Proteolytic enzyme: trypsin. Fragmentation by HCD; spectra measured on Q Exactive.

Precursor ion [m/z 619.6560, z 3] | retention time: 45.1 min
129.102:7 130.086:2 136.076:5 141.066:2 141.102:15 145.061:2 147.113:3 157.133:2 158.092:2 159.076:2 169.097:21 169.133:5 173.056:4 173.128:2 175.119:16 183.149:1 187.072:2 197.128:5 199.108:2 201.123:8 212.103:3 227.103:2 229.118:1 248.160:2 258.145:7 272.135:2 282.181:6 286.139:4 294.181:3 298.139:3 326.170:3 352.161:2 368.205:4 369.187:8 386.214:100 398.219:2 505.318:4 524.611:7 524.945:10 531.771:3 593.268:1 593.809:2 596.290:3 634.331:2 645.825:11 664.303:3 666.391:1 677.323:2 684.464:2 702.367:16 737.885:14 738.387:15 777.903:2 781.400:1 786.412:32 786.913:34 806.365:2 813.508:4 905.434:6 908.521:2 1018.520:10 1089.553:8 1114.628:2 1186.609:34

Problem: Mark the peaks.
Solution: 175.119 y1, 386.214 y3, 664.303 y5, 531.771 y8^2+, 596.290 y9^2+, 645.825 y10^2+, 702.367 y11^2+, 737.885 y12^2+, 786.412 y13^2+, 524.611 y13^3+, 173.056 b2, 286.139 b3, 158.092 y1-17, 272.135 y2-17, 368.205 y3-18, 369.187 y3-17, 777.903 y13-17^2+, 145.061 a2, 258.145 a3, 141.102 int(PA-28), 169.097 int(PA), 201.123 int(VE-28), 212.103 int(PN), 229.118 int(VE), 282.181 int(IPA), 666.391 int(PAIVER), 136.076 imm(Y), 524.945 y13^3+ iso1, 738.387 y12^2+ iso1, 786.913 y13^2+ iso1

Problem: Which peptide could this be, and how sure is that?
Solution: DGIPAIVERLEYDPNR
Conf.: near certain, 99%